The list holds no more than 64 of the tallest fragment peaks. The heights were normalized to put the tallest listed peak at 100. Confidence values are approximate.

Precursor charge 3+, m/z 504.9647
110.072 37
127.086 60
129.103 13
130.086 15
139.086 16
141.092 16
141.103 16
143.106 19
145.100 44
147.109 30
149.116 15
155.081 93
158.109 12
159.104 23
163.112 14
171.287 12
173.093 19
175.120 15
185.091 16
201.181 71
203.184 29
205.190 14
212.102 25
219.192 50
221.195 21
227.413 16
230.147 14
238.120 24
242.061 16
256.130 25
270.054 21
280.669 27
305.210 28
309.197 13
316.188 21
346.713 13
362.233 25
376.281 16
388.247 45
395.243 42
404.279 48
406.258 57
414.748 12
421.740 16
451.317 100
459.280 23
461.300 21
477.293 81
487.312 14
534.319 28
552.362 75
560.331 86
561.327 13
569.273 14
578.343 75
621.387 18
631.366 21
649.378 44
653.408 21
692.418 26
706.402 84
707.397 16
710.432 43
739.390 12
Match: [iTRAQ8plex]-TATAGPGTTK[iTRAQ8plex]
Match probability: 99%
Chemical formula: C51[13C]14H113N17[15N]2O21; Calculated mass: 1511.8769 Da; Precursor error: -3.0 ppm; Bond coverage: 9 of 9; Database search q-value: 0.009; Source protein: Microtubule associated protein 1B (MAP1B, A0A452EI94); Organism: Capra hircus; Neutral mass: 1511.872 Da; Residues the ladder does not order: none
Peaks accounted for: 212.102 is internal GPG, 256.130 is internal PGT, 305.210 is tag ion, 346.713 is y4-H2O++, 395.243 is y5-H2O++, 406.258 is b1, 451.317 is y1, 459.280 is b2-H2O, 477.293 is b2, 552.362 is y2, 560.331 is b3-H2O, 578.343 is b3, 621.387 is a4, 631.366 is b4-H2O, 649.378 is b4, 653.408 is y3, 692.418 is y4-H2O, 706.402 is b5, 710.432 is y4

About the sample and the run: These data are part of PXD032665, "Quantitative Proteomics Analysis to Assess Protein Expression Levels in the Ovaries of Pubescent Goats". Origin (species): Capra hircus. Experimental condition: strain: Anhui white goat; material: ovary; itraq mix: prepubertal and pubertal ovaries. Proteolytic enzyme: trypsin. Mass spectrometer: Q Exactive HF.